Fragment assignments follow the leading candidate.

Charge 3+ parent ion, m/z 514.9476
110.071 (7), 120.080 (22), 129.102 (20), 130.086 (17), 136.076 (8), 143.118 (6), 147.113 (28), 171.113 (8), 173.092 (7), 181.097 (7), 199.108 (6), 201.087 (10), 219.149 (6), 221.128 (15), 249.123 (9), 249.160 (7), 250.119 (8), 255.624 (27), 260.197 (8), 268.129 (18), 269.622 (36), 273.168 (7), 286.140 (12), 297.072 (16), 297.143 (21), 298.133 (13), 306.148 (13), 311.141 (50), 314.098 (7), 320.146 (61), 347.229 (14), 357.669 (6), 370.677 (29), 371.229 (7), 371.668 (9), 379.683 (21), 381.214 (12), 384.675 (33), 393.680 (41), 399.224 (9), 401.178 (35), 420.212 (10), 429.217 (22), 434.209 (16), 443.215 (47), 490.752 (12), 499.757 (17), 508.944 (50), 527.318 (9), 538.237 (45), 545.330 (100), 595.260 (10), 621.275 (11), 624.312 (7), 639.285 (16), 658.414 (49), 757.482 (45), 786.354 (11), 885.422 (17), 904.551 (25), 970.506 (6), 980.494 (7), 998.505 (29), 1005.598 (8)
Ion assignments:
mz,ion
147.113,y_1
260.197,y_2
347.229,y_3
545.330,y_5
273.168,y_5 2+
658.414,y_6
757.482,y_7
904.551,y_8
1005.598,y_9
401.178,b_3
538.237,b_4
269.622,b_4 2+
639.285,b_5
320.146,b_5 2+
786.354,b_6
393.680,b_6 2+
885.422,b_7
443.215,b_7 2+
998.505,b_8
499.757,b_8 2+
129.102,y_1-H2O
130.086,y_1-NH3
527.318,y_5-H2O
621.275,b_5-H2O
311.141,b_5-H2O 2+
384.675,b_6-H2O 2+
434.209,b_7-H2O 2+
980.494,b_8-H2O
490.752,b_8-H2O 2+
970.506,a_8
508.944,precursor-H2O 3+
171.113,internal-PT-CO
181.097,internal-PT-H2O
199.108,internal-PT
221.128,internal-TF-CO
249.123,internal-TF
268.129,internal-PTS-H2O
286.140,internal-PTS
399.224,internal-LPTS
110.071,H immonium
120.080,F immonium
Putative peptide: REDHTFVLPTSIK
Reliability: 99%
PTMs: none; Molecular formula: C69H111N19O21; Calculated monoisotopic mass: 1541.8202 Da; Observed mass: 1541.821 Da; Residues the ladder does not order: R1-D3, P9-T10

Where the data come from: Sample organism: Prevotella intermedia ATCC 25611 = DSM 20706. Protein cleavage by trypsin. These spectra were measured on Orbitrap Fusion Lumos.